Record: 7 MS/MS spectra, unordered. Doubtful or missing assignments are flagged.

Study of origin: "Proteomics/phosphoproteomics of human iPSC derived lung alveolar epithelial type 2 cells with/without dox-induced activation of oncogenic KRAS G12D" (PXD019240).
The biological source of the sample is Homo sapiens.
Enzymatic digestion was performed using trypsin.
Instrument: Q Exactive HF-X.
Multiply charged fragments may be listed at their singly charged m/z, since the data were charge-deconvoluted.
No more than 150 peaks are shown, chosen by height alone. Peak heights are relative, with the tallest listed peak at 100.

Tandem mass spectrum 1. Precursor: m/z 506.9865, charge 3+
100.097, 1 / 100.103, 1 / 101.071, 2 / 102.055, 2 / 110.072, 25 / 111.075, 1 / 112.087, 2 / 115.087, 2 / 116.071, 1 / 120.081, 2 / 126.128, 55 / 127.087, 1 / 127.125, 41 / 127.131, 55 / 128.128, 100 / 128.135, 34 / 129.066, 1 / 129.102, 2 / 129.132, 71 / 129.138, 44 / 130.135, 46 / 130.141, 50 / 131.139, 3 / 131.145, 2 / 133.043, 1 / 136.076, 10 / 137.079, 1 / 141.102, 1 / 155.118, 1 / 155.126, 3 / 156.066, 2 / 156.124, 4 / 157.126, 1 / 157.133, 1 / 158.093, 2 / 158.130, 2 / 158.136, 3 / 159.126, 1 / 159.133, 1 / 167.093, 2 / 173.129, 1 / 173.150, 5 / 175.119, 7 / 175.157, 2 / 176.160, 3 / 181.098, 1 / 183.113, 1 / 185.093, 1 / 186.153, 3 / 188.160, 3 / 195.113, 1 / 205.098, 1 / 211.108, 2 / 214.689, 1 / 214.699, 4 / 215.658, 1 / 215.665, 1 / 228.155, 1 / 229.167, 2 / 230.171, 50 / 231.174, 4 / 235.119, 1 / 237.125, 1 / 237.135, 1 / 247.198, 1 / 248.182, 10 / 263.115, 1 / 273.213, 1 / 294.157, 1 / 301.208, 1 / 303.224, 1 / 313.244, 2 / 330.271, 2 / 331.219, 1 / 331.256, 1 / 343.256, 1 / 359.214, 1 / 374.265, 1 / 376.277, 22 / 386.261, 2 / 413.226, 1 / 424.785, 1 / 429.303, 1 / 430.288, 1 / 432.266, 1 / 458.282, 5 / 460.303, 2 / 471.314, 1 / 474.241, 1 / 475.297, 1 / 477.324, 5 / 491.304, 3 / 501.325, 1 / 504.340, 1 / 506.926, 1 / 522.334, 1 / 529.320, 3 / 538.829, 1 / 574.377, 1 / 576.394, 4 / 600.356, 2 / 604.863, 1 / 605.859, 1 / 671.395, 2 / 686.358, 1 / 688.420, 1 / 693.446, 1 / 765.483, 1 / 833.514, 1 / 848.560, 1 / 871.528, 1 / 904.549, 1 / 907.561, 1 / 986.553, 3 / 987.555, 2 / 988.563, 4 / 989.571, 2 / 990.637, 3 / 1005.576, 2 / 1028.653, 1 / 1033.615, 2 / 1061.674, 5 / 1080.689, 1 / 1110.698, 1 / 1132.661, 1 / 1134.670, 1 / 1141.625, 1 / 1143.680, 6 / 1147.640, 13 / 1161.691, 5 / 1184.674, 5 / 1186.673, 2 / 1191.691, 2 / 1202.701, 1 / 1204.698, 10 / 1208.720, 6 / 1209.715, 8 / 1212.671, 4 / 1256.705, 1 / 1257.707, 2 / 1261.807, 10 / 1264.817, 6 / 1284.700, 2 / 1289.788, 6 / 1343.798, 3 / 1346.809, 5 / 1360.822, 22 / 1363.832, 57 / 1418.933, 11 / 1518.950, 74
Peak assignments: 376.28 [y1 +K(tmt)]; 491.30 [y2 +D]; 848.56 [y3 +K(tmt)]; 424.79 [y3++]; 460.30 [y4++ +A]; 990.64 [y5 +A]; 1061.67 [y6 +A]; 458.28 [b1 +(tmt)-K(succ)]; 529.32 [b2 +A]; 600.36 [b3 +A]; 671.40 [b4 +A]; 1028.65 [b5 +K(tmt)]; 1143.68 [b6 +D]; 522.33 [y6-H2O++]; 430.29 [a1]; 501.33 [a2]; 1518.95 [parent]; 230.17 [intact tag]; 126.13 [tag reporter]; 127.13 [tag reporter]; 127.13 [tag reporter]; 128.13 [tag reporter]; 128.14 [tag reporter]; 129.13 [tag reporter]; 129.14 [tag reporter]; 130.14 [tag reporter]; 130.14 [tag reporter]; 131.14 [tag reporter]; 131.15 [tag reporter]; 231.17 [intact tag M+1]
Best candidate: (tmt)-K(succ)AAAK(tmt)DK(tmt), toss-up, 40%

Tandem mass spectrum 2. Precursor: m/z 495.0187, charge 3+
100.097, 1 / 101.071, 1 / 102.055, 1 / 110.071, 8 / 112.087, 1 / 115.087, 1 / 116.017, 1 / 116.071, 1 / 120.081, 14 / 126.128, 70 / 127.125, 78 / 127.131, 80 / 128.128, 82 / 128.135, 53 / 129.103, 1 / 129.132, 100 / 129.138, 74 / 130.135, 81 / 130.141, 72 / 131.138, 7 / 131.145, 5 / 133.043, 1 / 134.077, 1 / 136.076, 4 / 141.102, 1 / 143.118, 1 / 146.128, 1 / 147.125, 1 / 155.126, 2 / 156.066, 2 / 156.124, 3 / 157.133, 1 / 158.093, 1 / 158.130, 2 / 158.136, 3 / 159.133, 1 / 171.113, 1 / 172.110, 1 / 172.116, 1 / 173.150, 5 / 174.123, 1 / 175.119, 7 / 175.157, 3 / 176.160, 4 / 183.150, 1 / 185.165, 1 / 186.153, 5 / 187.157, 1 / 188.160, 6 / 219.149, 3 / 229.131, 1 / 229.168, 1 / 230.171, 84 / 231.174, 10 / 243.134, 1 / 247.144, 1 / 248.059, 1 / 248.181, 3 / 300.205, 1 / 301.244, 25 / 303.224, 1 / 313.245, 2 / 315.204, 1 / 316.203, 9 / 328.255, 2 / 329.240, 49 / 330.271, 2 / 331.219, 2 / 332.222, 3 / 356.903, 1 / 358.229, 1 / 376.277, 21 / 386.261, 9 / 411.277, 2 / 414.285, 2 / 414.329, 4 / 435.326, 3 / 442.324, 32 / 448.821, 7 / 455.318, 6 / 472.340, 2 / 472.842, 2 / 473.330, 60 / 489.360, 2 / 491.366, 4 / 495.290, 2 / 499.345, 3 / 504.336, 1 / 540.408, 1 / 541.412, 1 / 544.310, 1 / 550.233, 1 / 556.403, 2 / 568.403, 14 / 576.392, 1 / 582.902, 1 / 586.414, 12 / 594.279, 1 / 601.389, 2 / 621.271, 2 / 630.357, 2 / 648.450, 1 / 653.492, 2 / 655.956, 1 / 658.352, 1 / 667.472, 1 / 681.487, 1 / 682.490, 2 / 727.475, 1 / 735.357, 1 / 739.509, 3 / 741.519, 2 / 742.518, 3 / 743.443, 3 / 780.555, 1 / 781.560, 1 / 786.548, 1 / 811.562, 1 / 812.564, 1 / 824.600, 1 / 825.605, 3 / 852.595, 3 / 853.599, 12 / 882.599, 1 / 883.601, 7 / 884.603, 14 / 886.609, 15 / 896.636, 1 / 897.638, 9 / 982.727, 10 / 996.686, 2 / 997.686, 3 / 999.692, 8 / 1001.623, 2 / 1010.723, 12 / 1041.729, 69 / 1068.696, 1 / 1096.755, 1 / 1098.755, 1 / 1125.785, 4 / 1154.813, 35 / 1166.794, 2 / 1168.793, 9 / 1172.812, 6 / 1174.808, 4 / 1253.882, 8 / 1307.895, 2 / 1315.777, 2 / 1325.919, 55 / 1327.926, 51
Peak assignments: 376.28 [y1 +K(tmt)]; 473.33 [y2 +P]; 586.41 [y3 +L]; 472.34 [y4++ +K(tmt)]; 329.24 [b1 +(tmt)-V]; 442.32 [b2 +L]; 896.64 [b4 +PK(tmt)]; 448.82 [b4++]; 455.32 [y2-H2O]; 568.40 [y3-H2O]; 301.24 [a1]; 414.33 [a2]; 681.49 [LPK(tmt)L internal]; 230.17 [intact tag]; 126.13 [tag reporter]; 127.13 [tag reporter]; 127.13 [tag reporter]; 128.13 [tag reporter]; 128.14 [tag reporter]; 129.13 [tag reporter]; 129.14 [tag reporter]; 130.14 [tag reporter]; 130.14 [tag reporter]; 131.14 [tag reporter]; 131.15 [tag reporter]; 231.17 [intact tag M+1]; 472.84 [y4++ M+1]; 682.49 [LPK(tmt)L internal M+1]; 897.64 [b4 M+1]
Best candidate: (tmt)-VLPK(tmt)LPK(tmt) via the M+1 peak, very likely, 95%
From protein: SCY1-like protein 2 (SCYL2, Q6P3W7); Protein positions: 359-365

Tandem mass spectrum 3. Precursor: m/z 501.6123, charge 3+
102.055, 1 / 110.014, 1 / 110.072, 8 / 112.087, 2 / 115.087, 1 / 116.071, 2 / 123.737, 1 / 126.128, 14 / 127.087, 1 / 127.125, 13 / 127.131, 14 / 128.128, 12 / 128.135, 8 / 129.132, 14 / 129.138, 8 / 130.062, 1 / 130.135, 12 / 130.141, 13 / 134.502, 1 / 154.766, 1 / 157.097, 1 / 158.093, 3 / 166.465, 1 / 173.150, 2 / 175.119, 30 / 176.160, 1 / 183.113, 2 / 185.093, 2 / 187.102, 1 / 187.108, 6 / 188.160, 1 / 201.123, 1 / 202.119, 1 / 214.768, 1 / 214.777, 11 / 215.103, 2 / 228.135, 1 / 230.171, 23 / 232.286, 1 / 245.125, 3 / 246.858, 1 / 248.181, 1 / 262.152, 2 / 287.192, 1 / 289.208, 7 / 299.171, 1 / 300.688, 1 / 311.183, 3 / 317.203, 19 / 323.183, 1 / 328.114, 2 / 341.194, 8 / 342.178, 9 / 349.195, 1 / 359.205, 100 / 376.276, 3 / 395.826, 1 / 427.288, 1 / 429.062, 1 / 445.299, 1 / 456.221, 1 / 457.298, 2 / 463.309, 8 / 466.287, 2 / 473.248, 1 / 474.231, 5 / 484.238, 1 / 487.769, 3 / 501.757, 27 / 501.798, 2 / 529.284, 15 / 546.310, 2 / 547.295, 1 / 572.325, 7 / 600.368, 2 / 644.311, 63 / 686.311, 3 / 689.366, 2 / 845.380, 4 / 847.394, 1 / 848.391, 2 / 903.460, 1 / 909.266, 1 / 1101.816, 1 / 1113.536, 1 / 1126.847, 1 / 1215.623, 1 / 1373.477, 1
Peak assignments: -
Best candidate: no confident match

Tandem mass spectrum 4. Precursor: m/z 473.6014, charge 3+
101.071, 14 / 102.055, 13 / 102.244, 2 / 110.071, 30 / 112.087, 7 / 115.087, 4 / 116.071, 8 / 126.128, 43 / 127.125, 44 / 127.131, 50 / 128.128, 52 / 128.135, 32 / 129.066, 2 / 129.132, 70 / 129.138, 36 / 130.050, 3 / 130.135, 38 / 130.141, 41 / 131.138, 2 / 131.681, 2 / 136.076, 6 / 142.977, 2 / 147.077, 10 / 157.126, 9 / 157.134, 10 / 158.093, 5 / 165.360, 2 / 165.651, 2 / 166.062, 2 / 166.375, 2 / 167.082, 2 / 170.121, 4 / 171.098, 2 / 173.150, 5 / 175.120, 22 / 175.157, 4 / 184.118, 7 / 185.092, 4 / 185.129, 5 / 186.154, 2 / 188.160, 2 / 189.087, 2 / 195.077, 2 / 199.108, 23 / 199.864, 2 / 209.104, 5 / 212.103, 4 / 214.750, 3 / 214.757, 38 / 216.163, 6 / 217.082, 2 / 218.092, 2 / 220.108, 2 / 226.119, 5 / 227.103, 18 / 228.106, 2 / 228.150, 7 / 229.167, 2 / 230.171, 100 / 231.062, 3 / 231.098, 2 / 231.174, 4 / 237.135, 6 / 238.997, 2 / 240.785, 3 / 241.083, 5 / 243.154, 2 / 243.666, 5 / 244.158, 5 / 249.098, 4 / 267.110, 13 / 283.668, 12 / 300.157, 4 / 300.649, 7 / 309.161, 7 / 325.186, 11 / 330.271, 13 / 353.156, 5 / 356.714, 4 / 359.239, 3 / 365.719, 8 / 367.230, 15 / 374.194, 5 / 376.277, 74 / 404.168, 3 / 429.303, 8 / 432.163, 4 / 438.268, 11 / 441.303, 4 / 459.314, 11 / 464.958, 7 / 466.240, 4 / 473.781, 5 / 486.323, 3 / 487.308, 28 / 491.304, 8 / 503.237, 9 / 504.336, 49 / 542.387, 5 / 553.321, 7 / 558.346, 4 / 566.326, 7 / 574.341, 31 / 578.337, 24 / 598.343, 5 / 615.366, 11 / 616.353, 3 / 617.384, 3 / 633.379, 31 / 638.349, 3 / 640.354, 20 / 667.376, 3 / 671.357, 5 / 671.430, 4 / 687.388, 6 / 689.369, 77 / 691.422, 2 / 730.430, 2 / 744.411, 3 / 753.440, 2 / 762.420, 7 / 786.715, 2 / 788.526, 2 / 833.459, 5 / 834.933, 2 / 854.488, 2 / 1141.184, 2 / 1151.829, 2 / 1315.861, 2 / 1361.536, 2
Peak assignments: 376.28 [y1 +K(tmt)]; 504.34 [y2 +Q]; 633.38 [y3 +E]; 730.43 [y4 +P]; 365.72 [y4++]; 459.31 [b2 +K(tmt)T]; 574.34 [b3 +D]; 689.37 [b4 +D]; 486.32 [y2-H2O]; 487.31 [y2-NH3]; 244.16 [y2-NH3++]; 615.37 [y3-H2O]; 616.35 [y3-NH3]; 356.71 [y4-H2O++]; 441.30 [b2-H2O]; 671.36 [b4-H2O]; 330.27 [a1]; 101.07 [imm(Q)]; 102.06 [imm(E)]; 230.17 [intact tag]; 126.13 [tag reporter]; 127.13 [tag reporter]; 127.13 [tag reporter]; 128.13 [tag reporter]; 128.14 [tag reporter]; 129.13 [tag reporter]; 129.14 [tag reporter]; 130.14 [tag reporter]; 130.14 [tag reporter]; 131.14 [tag reporter]; 231.17 [intact tag M+1]
Best candidate: K(tmt)TDDPEQK(tmt), toss-up, 60%; (tmt)-KTDDPEQK(tmt), long shot, 30%
The site of the modification is ambiguous.
From protein: Aspartyl/asparaginyl beta-hydroxylase (ASPH, Q12797); Protein positions: 316-323

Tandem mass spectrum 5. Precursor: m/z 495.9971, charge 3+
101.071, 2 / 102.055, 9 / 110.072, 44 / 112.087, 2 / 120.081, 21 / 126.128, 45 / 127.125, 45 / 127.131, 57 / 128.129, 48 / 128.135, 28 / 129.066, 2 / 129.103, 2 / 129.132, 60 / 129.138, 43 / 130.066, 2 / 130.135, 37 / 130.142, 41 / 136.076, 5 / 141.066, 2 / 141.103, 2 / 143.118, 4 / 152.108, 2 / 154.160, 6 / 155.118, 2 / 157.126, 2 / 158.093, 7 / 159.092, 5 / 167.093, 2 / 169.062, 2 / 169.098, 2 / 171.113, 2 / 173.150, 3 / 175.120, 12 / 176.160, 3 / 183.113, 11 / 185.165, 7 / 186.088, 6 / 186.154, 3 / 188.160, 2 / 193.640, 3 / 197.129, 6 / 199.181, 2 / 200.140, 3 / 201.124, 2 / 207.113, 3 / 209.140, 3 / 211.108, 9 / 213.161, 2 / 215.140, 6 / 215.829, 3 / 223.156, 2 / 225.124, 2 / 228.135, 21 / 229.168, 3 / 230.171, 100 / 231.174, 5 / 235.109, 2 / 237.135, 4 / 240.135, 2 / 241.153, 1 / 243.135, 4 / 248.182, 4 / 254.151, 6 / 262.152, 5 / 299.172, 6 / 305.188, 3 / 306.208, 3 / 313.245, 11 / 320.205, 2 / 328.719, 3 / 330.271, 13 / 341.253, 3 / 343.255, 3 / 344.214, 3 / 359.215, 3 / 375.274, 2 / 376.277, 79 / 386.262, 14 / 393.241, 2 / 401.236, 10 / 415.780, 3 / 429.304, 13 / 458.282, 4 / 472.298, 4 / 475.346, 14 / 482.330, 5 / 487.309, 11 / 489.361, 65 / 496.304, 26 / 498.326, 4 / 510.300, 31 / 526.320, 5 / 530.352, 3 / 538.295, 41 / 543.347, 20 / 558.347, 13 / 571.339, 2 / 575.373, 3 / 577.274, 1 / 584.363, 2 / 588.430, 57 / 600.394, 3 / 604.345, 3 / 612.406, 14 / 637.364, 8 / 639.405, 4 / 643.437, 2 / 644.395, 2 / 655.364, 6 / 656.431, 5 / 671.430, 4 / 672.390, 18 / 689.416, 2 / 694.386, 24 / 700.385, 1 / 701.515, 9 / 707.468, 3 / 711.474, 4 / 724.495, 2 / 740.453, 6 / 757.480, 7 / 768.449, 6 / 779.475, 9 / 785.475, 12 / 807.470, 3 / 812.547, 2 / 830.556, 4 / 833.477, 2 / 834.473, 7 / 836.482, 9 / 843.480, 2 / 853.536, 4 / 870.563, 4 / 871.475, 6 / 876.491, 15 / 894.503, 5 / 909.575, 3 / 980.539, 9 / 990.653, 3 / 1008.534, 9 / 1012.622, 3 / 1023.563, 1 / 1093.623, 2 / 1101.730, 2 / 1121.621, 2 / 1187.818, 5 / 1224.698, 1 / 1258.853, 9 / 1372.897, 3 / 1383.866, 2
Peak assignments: 376.28 [y1 +K(tmt)]; 489.36 [y2 +L]; 588.43 [y3 +V]; 701.52 [y4 +I]; 830.56 [y5 +E]; 415.78 [y5++]; 1187.82 [y6 +K(tmt)]; 1258.85 [y7 +A]; 1372.90 [y8 +N]; 228.14 [b2 +LN]; 299.17 [b3 +A]; 656.43 [b4 +K(tmt)]; 328.72 [b4++]; 785.48 [b5 +E]; 393.24 [b5++]; 812.55 [y5-H2O]; 211.11 [b2-NH3]; 639.41 [b4-NH3]; 320.21 [b4-NH3++]; 768.45 [b5-NH3]; 200.14 [a2]; 757.48 [a5]; 543.35 [NAK(tmt) internal]; 558.35 [AK(tmt)E internal]; 600.39 [K(tmt)EI internal]; 671.43 [AK(tmt)EI internal]; 672.39 [NAK(tmt)E internal]; 102.06 [imm(E)]; 230.17 [intact tag]; 126.13 [tag reporter]; 127.13 [tag reporter]; 127.13 [tag reporter]; 128.13 [tag reporter]; 128.14 [tag reporter]; 129.13 [tag reporter]; 129.14 [tag reporter]; 130.14 [tag reporter]; 130.14 [tag reporter]; 231.17 [intact tag M+1]
Best candidate: LNAK(tmt)EIVLK(tmt), near certain, 99%
Precursor mass error: -0.1 ppm; From protein: Succinate--CoA ligase [GDP-forming] subunit beta, mitochondrial (SUCLG2, Q96I99); Protein positions: 75-83

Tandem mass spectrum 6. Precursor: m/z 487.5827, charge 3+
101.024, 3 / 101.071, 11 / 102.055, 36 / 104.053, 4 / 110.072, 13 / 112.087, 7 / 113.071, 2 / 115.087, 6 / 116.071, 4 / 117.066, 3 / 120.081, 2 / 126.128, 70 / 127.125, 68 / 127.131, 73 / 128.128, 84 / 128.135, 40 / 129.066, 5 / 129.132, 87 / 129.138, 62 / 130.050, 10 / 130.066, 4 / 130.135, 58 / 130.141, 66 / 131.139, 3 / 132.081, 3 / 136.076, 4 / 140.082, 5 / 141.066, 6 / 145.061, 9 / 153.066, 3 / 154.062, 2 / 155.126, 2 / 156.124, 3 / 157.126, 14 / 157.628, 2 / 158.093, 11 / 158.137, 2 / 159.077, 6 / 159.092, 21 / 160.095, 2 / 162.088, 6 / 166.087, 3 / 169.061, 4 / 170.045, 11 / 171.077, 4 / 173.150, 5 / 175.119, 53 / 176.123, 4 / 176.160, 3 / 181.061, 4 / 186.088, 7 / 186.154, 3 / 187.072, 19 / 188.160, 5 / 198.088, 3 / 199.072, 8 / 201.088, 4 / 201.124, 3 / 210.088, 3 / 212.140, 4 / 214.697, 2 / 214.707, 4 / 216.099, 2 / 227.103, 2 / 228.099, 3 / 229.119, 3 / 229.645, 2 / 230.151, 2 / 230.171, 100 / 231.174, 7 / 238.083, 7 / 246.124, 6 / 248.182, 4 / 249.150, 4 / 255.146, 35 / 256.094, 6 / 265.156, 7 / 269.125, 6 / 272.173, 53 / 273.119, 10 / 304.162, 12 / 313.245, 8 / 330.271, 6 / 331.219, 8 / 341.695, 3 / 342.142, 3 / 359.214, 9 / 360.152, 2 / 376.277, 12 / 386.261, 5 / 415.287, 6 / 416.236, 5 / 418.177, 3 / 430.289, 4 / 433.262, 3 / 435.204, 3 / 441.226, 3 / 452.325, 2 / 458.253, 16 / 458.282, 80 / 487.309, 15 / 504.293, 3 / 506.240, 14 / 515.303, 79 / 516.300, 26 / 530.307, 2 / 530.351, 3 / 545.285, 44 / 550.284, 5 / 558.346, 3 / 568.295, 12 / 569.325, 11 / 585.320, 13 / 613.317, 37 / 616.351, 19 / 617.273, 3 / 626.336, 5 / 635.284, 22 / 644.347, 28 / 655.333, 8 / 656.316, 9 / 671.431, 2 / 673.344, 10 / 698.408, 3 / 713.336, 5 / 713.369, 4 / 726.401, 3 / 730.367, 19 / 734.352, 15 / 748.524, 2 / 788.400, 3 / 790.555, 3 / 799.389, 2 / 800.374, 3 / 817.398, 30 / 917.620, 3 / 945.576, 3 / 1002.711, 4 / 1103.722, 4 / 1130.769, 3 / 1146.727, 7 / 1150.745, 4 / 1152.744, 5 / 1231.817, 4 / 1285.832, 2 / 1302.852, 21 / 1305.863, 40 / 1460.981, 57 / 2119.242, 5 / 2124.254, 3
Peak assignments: 175.12 [y1 +R]; 272.17 [y2 +P]; 458.25 [y3 +W]; 545.29 [y4 +S]; 673.34 [y5 +Q]; 730.37 [y6 +G]; 817.40 [y7 +S]; 458.28 [b1 +(tmt)-K(succ)]; 229.65 [b1++]; 515.30 [b2 +G]; 644.35 [b3 +E]; 788.40 [b5 +SG]; 158.09 [y1-NH3]; 255.15 [y2-NH3]; 441.23 [y3-NH3]; 655.33 [y5-H2O]; 656.32 [y5-NH3]; 713.34 [y6-NH3]; 799.39 [y7-H2O]; 800.37 [y7-NH3]; 249.15 [b2-H2O++]; 626.34 [b3-H2O]; 713.37 [b4-H2O]; 430.29 [a1]; 616.35 [a3]; 117.07 [SG-CO internal]; 145.06 [SG internal]; 159.08 [GE-CO internal]; 169.06 [GE-H2O internal]; 186.09 [GQ internal]; 187.07 [GE internal]; 198.09 [QS-H2O internal]; 216.10 [QS internal]; 273.12 [SGQ internal]; 360.15 [SGQS internal]; 101.07 [imm(Q)]; 102.06 [imm(E)]; 112.09 [imm(R-NH3)]; 159.09 [imm(W)]; 230.17 [intact tag]; 126.13 [tag reporter]; 127.13 [tag reporter]; 127.13 [tag reporter]; 128.13 [tag reporter]; 128.14 [tag reporter]; 129.13 [tag reporter]; 129.14 [tag reporter]; 130.14 [tag reporter]; 130.14 [tag reporter]; 131.14 [tag reporter]; 160.10 [imm(W) M+1]; 176.12 [y1 M+1]; 231.17 [intact tag M+1]
Best candidate: (tmt)-K(succ)GESGQSWPR, very likely, 90%
Precursor mass error: +0.3 ppm; From protein: Prostaglandin E synthase 3 (PTGES3, Q15185); Protein positions: 79-88

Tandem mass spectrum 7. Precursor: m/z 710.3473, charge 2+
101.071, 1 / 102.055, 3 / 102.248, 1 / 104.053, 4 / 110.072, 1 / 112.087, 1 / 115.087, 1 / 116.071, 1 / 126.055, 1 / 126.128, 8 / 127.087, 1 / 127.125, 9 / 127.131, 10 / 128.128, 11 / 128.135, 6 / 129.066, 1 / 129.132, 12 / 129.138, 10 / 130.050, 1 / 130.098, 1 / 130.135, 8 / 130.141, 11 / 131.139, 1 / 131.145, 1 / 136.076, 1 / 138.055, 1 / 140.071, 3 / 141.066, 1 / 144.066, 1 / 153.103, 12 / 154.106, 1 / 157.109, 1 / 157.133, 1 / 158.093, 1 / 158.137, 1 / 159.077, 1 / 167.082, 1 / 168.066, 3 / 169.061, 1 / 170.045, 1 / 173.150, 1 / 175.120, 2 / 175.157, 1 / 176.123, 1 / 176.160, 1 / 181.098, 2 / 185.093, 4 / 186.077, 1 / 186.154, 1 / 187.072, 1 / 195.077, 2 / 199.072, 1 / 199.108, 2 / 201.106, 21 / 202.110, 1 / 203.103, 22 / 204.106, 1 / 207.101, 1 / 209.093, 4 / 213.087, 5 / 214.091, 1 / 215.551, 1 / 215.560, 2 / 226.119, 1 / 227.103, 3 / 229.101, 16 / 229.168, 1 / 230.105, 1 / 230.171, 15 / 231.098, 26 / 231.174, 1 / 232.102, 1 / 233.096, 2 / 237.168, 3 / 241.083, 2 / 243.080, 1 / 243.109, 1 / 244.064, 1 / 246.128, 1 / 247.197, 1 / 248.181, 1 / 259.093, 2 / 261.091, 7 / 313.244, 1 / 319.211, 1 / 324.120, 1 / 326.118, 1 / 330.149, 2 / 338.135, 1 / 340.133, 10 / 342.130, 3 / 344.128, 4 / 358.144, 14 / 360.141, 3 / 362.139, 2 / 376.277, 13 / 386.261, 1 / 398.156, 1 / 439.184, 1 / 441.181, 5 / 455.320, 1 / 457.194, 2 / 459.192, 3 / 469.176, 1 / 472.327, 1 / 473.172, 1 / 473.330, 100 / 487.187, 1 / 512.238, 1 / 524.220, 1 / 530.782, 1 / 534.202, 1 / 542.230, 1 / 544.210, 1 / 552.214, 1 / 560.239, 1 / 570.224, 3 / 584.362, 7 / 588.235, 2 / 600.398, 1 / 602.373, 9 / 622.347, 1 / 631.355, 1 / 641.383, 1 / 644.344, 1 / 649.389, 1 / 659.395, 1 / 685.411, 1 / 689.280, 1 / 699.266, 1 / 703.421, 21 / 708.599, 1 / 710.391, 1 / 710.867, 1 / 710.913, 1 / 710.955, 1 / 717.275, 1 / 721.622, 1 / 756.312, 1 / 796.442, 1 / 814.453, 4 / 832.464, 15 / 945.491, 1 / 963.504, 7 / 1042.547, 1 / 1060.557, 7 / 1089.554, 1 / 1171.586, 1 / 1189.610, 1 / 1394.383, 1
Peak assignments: 376.28 [y1 +K(tmt)]; 473.33 [y2 +P]; 602.37 [y3 +E]; 703.42 [y4 +T]; 832.46 [y5 +E]; 963.50 [y6 +M]; 1060.56 [y7 +P]; 530.78 [y7++]; 1189.61 [y8 +E]; 231.10 [b2 +TE]; 360.14 [b3 +E]; 457.19 [b4 +P]; 588.24 [b5 +M]; 717.28 [b6 +E]; 455.32 [y2-H2O]; 584.36 [y3-H2O]; 685.41 [y4-H2O]; 814.45 [y5-H2O]; 945.49 [y6-H2O]; 1042.55 [y7-H2O]; 1171.59 [y8-H2O]; 213.09 [b2-H2O]; 342.13 [b3-H2O]; 439.18 [b4-H2O]; 570.22 [b5-H2O]; 699.27 [b6-H2O]; 203.10 [a2]; 560.24 [a5]; 689.28 [a6]; 199.11 [EP-CO internal]; 201.11 [PM-CO internal]; 209.09 [EP-H2O internal]; 227.10 [EP internal]; 229.10 [PM internal]; 233.10 [ME-CO internal]; 241.08 [EE-H2O internal]; 243.08 [ME-H2O internal]; 259.09 [EE internal]; 261.09 [ME internal]; 340.13 [EPM-H2O internal]; 344.13 [MET-H2O internal]; 358.14 [EPM internal]; 362.14 [MET internal]; 459.19 [PMET internal]; 487.19 [EEPM internal]; 102.06 [imm(E)]; 104.05 [imm(M)]; 230.17 [intact tag]; 126.13 [tag reporter]; 127.13 [tag reporter]; 127.13 [tag reporter]; 128.13 [tag reporter]; 128.14 [tag reporter]; 129.13 [tag reporter]; 129.14 [tag reporter]; 130.14 [tag reporter]; 130.14 [tag reporter]; 131.14 [tag reporter]; 131.15 [tag reporter]; 202.11 [PM-CO internal M+1]; 204.11 [a2 M+1]; 214.09 [b2-H2O M+1]; 230.11 [PM internal M+1]; 231.17 [intact tag M+1]; 232.10 [b2 M+1]
Best candidate: TEEPMETEPK(tmt), near certain, 99%
Precursor mass error: -0.1 ppm; From protein: Chromodomain-helicase-DNA-binding protein 4 (CHD4, Q14839); Protein positions: 1627-1636